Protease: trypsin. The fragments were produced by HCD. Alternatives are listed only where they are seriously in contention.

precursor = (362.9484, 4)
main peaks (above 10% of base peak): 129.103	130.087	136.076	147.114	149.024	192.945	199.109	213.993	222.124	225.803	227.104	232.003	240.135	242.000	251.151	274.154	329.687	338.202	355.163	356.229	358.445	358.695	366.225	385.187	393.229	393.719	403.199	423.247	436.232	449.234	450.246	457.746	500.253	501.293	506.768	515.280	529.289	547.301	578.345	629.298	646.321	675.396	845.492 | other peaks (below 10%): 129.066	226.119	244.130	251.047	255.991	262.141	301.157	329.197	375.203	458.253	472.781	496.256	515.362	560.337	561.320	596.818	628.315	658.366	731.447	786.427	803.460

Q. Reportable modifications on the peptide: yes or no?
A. Modifications to report: none.

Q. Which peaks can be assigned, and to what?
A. y1-H2O 129.103, y1-NH3 130.087, imm Y 136.076, y1 147.114, int. PE-CO 199.109, y6^3 225.803, int. QP 226.119, int. PE 227.104, b2-NH3 240.135, y6-NH3^2 329.687, y6^2 338.202, int. PEQ 355.163, precursor-H2O^4 358.445, precursor-NH3^4 358.695, y7-NH3^2 393.719, b3-NH3 403.199, y8-H2O^2 457.746, int. PGRF 458.253, b4-NH3 500.253, y9-NH3^2 506.768, y9^2 515.280, int. PGRFA 529.289, y5-NH3 561.320, y5 578.345, y10^2 596.818, b5-H2O 628.315, b5-NH3 629.298, b5 646.321, y6-NH3 658.366, y6 675.396, y7-NH3 786.427, y7 803.460

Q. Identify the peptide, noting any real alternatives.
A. QKYPEQPGRFAK, probability 99%

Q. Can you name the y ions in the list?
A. y1, y5, y6, y7, y9 and y10.